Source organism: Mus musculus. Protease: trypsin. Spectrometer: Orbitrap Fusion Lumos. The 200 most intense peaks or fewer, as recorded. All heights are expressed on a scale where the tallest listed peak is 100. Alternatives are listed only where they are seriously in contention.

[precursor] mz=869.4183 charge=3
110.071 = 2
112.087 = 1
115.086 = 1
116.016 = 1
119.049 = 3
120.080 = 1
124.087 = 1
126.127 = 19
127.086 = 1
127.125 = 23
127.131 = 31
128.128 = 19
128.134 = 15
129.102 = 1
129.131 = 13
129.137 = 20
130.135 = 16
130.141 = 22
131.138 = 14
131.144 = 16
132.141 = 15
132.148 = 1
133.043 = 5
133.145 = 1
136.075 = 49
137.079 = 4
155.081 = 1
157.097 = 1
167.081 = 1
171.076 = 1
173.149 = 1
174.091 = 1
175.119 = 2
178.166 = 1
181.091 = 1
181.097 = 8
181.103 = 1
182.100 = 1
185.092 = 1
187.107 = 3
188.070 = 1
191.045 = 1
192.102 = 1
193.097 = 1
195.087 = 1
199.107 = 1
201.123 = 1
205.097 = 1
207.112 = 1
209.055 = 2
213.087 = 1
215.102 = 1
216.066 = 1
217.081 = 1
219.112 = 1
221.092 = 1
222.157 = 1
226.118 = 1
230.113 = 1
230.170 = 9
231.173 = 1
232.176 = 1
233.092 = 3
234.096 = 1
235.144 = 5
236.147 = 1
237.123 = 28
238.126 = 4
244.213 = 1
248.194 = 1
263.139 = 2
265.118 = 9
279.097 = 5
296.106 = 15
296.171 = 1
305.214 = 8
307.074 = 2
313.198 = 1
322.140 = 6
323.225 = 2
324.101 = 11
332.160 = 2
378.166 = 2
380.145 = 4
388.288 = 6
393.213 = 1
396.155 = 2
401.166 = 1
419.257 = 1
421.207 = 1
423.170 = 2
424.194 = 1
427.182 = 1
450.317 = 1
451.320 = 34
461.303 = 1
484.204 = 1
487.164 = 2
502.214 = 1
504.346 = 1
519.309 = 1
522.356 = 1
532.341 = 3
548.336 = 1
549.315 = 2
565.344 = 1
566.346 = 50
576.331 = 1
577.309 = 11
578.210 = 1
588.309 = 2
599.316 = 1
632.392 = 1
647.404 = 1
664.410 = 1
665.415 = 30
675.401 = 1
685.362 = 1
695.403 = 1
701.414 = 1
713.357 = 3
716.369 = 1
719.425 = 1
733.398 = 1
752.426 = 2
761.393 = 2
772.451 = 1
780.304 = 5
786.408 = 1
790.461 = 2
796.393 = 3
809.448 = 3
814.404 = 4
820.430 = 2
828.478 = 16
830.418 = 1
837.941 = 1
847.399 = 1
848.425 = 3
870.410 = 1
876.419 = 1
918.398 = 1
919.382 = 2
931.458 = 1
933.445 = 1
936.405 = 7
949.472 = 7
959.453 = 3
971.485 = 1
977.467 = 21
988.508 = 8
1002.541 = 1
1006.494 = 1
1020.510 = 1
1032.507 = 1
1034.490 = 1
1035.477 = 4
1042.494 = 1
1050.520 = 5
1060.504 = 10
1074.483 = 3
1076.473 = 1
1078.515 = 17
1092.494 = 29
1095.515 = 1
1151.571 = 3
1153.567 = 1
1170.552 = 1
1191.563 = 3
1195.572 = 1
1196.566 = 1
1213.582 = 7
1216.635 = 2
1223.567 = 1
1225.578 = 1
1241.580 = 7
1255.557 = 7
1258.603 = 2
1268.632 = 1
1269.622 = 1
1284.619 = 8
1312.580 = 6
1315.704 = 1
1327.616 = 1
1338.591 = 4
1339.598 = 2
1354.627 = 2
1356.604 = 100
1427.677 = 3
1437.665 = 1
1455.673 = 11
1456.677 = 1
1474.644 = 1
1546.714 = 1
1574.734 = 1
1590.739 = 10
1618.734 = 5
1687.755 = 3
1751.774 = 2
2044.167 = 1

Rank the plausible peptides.
- TYGVRPSSETYDVYC(cam)YVDK(tmtpro) (prob. 0.99)

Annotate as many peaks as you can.
b12 = 1356.604, y2 = 566.346, imm Y = 136.075, y1 = 451.320, reporter = 127.131, y3 = 665.415, a2 = 237.123, reporter = 127.125, reporter = 130.141, b9 = 977.467, reporter = 129.137, reporter = 128.128, reporter = 126.127, b10 = 1078.515, y4 = 828.478, reporter = 130.135, reporter = 131.144, reporter = 128.134, int YC(cam)-CO = 296.106, reporter = 132.141, reporter = 131.138, reporter = 129.131, b5 = 577.309, int YC(cam) = 324.101, b13 = 1455.673, a14 = 1590.739, b10-H2O = 1060.504, b2 = 265.118, cleaved tag = 305.214, y5 = 988.508, a9 = 949.472, a11 = 1213.582, b11 = 1241.580, b3 = 322.140, b14 = 1618.734, int VY-CO = 235.144, a10 = 1050.520, int YD = 279.097, imm C(cam) = 133.043, imm Y+i = 137.079, a2+i = 238.126, b12-H2O = 1338.591, int TYD = 380.145, int DV-CO = 187.107, b8 = 848.425, b9-H2O = 959.453, y6 = 1151.571, a13 = 1427.677, int VYC(cam) = 423.170, b12-H2O+i = 1339.598, b7 = 761.393, a8 = 820.430, int VY = 263.139, y2-NH3 = 549.315, int YDV = 378.166, int YC(cam)Y = 487.164, a4 = 393.213, y2-H2O = 548.336, int GVR = 313.198, int DV = 215.102, int PSSE = 401.166, b11-H2O = 1223.567, int PS = 185.092, int YG-CO = 193.097, b13+i = 1456.677, int VY-CO+i = 236.147, b4 = 421.207, int GV = 157.097, int GV-CO = 129.102, b13-H2O = 1437.665, reporter = 132.148, int PSSET = 502.214, a7 = 733.398, int YG = 221.092, y3-H2O = 647.404, b8-H2O = 830.418, y5-NH3 = 971.485, int SE = 217.081, imm R-NH3 = 112.087, int PS-H2O = 167.081, reporter = 133.145

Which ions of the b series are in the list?
b2, b3, b4, b5, b7, b8, b9, b10, b11, b12, b13 and b14.

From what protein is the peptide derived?
Aggrecan core protein (Acan, Q61282), residues 566 to 584.

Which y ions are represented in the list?
y1, y2, y3, y4, y5 and y6.